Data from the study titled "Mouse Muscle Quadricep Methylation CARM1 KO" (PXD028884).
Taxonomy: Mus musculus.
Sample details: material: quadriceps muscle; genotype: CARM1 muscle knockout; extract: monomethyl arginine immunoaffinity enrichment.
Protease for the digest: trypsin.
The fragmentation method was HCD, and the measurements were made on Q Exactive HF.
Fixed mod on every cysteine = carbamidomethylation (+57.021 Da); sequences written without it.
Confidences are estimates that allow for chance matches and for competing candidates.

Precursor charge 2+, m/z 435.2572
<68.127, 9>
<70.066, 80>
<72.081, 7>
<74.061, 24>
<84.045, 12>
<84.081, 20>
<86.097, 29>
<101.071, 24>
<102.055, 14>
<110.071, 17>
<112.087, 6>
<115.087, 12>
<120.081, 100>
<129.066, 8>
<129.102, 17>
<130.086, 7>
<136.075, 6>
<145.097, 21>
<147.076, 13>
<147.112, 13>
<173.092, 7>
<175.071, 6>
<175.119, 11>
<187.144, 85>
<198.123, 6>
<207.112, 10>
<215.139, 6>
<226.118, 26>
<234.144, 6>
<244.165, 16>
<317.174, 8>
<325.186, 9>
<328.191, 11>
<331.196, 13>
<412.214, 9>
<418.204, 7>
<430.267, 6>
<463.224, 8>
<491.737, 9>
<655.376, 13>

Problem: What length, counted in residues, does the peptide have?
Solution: Its length is 8 residues.

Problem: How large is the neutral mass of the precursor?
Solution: Evaluating 2 × (m/z − 1.00728) gives 868.500 Da.

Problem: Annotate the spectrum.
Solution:
147.112: y1+
244.165: y2+
331.196: y3+
430.267: y4+
655.376: y6+
328.191: y6++
215.139: b2+
129.102: y1-H2O+
130.086: y1-NH3+
74.061: a1+
187.144: a2+
198.123: internal-PQ-CO
226.118: internal-PQ
325.186: internal-PQV
70.066: immonium P
72.081: immonium V
84.045: immonium Q-NH3
84.081: immonium K-NH3
86.097: immonium L/I
101.071: immonium Q

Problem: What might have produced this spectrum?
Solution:
- TLPQVSPK - high

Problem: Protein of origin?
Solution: Synaptopodin 2-like protein (Synpo2l, Q8BWB1), residues 694 to 701.

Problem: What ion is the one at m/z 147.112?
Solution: The ion at m/z 147.112 is y1+, corresponding to the last residue (K), charge 1+.

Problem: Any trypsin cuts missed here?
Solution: No site was missed.

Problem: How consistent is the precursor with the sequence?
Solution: The calculated m/z equals 435.2582; accordingly, the error equals -2.3 ppm.